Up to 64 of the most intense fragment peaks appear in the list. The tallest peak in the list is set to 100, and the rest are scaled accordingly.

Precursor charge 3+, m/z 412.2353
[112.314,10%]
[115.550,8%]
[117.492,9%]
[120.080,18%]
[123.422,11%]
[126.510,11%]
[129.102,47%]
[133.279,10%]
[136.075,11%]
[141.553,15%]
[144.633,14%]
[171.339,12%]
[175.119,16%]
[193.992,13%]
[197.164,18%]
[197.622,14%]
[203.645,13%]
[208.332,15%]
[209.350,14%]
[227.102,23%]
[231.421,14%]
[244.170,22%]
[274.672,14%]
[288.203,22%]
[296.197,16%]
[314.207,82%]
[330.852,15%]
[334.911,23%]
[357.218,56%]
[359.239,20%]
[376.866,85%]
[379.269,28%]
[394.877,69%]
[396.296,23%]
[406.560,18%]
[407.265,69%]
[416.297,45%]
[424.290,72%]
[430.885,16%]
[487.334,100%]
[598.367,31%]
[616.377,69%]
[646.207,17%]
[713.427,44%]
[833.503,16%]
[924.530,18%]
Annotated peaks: none made
Proposed sequence: none found
Observed mass: 1233.684 Da

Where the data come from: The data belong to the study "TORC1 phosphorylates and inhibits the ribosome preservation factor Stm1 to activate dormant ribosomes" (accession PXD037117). Organisms in this study: Saccharomyces cerevisiae and Homo sapiens. Conditions of this sample: extract: phosphopeptides (Fe(III)-IMAC enrichment). Instrument of acquisition: Orbitrap Fusion Lumos.